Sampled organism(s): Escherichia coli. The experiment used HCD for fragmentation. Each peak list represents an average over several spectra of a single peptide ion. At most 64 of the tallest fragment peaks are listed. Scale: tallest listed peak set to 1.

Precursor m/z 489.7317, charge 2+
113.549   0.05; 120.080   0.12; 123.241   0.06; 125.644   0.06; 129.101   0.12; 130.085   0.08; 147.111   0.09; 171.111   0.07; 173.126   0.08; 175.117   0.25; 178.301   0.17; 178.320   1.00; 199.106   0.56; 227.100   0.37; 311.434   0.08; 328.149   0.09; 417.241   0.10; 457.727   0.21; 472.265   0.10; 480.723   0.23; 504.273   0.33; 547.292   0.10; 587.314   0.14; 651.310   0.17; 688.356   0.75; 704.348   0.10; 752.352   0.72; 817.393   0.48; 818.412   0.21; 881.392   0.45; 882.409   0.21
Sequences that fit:
1. PETM(ox)SIER - 99%
Elemental formula: C39H67N11O16S
Matched intensity: 67%
Bonds covered: 6 of 7
Species: Escherichia coli
Order not shown by the fragments: I6-E7
Peaks accounted for:
175.117	y1
199.106	a2
227.100	b2
328.149	b3
417.241	y3
457.727	prec-CH4SO^2+
480.723	prec-H2O^2+
504.273	y4
587.314	y5-CH4SO
651.310	y5
688.356	y6-CH4SO
752.352	y6
817.393	y7-CH4SO
881.392	y7
882.409	y7 13C